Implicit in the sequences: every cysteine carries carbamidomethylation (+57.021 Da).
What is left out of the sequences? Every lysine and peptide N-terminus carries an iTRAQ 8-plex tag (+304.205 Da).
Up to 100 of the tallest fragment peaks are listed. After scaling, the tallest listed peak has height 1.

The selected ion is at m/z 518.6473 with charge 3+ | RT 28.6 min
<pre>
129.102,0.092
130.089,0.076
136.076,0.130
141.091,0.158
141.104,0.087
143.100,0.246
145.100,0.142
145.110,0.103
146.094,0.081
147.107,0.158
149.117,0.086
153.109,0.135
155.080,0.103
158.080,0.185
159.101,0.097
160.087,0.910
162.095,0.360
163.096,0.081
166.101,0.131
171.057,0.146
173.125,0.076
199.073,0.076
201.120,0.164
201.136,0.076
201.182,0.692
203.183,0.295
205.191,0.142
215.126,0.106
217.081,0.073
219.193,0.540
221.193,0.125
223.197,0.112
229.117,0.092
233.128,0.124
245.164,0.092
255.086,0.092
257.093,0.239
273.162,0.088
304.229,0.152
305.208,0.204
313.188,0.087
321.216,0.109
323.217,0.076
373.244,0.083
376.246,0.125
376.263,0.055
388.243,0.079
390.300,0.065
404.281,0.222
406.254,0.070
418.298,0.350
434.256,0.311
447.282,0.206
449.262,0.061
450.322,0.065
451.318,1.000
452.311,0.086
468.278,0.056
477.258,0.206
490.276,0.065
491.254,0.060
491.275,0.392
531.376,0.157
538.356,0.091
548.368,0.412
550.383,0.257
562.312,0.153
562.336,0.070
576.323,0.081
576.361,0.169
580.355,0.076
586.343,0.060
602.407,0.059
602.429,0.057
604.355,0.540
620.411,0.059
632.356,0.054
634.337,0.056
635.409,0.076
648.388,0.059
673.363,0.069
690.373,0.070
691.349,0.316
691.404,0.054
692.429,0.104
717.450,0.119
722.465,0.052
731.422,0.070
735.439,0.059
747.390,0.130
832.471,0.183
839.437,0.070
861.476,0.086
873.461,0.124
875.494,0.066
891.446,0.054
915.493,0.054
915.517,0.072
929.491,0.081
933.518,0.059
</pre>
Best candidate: EGLIDTAVK (confidence 0.99)
Modifications: only the fixed ones
Calculated monoisotopic mass: 1552.9286 Da
Error: -5.5 ppm
Matched intensity: 21%
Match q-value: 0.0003
From protein: DNA-directed RNA polymerase II subunit RPB1 (Polr2a, P08775)
Protein positions: 845-853
Neutral mass: 1552.920 Da
Peak annotations:
- a1, 406.254
- b1, 434.256
- y1, 451.318
- b2, 491.275
- y2, 550.383
- a3, 576.361
- b3-H2O, 586.343
- b3, 604.355
- b4, 717.450
- y4, 722.465
- b5, 832.471
- b6-H2O, 915.517
- b6, 933.518

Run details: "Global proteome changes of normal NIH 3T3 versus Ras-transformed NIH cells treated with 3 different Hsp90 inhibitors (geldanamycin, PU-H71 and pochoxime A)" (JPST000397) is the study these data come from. The sample derives from Mus musculus. Conditions of this sample: material: cultured fibroblast cells; time: 24 h treatment; medium: DMEM with 10% fetal bovine serum; mixed in run: normal NIH-3T3 and Ras-transformed NIH-3T3 cells treated with vehicle (DMSO), geldanamycin, PU-H71 or pochoxime A. Proteins were subjected to digestion with trypsin. The mass spectrometer used for acquisition was TripleTOF 5600.